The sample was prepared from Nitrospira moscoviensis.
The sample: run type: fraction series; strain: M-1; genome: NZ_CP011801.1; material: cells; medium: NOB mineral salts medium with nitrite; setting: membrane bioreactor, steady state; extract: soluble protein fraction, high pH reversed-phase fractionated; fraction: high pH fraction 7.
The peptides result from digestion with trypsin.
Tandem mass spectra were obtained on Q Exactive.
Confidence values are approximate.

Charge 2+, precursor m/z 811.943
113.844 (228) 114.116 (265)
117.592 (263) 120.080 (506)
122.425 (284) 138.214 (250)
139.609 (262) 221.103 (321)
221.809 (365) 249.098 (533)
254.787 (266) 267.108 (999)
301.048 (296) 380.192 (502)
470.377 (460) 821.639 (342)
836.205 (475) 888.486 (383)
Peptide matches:
1. EHLELLGALYHLSK [tentative]
Fragment matches:
b2-H2O: 249.098
b2: 267.108
b3: 380.192
y8: 888.486